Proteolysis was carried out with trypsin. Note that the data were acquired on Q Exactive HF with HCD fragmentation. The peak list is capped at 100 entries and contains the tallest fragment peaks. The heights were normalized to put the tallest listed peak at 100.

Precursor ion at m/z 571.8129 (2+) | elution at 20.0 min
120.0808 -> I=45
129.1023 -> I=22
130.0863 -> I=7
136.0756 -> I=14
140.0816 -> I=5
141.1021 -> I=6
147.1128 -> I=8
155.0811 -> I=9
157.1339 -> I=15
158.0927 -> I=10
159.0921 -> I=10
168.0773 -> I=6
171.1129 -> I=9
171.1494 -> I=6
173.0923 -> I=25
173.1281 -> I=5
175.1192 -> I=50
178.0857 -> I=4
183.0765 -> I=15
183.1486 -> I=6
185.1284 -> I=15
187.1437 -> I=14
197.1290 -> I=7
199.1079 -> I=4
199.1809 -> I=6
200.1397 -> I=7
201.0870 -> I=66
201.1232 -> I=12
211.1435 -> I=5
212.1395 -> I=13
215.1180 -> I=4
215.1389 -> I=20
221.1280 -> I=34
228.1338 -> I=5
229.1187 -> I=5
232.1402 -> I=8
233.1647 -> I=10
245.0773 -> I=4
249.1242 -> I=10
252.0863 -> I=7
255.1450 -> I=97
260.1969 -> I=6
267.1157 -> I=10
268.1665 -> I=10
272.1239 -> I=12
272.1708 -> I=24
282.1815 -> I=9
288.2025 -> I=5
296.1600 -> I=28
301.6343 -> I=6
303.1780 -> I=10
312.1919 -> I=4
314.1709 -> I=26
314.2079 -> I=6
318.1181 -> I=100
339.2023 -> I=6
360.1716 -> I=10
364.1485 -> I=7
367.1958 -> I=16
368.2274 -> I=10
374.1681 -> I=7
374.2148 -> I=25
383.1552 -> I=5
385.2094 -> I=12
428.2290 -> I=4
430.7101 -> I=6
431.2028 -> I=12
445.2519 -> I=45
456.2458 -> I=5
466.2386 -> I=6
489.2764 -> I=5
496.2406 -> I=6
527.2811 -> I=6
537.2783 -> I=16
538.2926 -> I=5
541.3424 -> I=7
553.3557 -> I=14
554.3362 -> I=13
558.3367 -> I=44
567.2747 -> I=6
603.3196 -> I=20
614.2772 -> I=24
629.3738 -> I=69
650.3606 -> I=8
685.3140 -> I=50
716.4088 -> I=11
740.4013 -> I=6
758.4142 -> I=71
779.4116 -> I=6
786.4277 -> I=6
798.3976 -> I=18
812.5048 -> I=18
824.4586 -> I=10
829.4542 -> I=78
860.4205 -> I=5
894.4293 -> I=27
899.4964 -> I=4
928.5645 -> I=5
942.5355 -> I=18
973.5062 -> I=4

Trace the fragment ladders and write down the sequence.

The precursor, m/z 571.8129 with charge state 2+, has neutral mass 1141.611 Da.

y series, reading in from the C-terminus, initial value water plus a proton (19.018):
y1 175.1192: +156.1014 = R
y2 232.1402: +57.0210 = G
y3 303.1780: +71.0378 = A
y4 374.2148: +71.0368 = A
y5 445.2519: +71.0371 = A
y6 558.3367: +113.0848 = L/I
y7 629.3738: +71.0371 = A
y8 758.4142: +129.0404 = E
y9 829.4542: +71.0400 = A
y10 942.5355: +113.0813 = L/I
Delta (MH+ - last y): 200.08 = maybe A + E; order not shown

Here is the b series, read from the N-terminus and starting from a proton (1.007):
b2 201.0870: +200.0797 = maybe A + E, or C + P; order not shown
b3 314.1709: +113.0839 = L/I
b4 385.2094: +71.0385 = A

Together the steps give (200.0797 Da)LAEALAAAGR, with each open stretch written as its mass. L stands for leucine or isoleucine, which have the same mass.

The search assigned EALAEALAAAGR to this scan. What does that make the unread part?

- EA: calculated 200.080, observed 200.0797
The whole peptide comes to 1141.609 Da, against 1141.611 measured.

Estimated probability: 99%
Matched peaks: 158.0927 y1-NH3, 173.0923 a2, 175.1192 y1, 183.0765 b2-H2O, 201.0870 b2, 232.1402 y2, 272.1239 internal AEA, 296.1600 b3-H2O, 303.1780 y3, 314.1709 b3, 367.1958 b4-H2O, 374.2148 y4, 385.2094 b4, 428.2290 y5-NH3, 445.2519 y5, 496.2406 b5-H2O, 558.3367 y6, 567.2747 b6-H2O, 629.3738 y7, 740.4013 y8-H2O, 758.4142 y8, 829.4542 y9, 942.5355 y10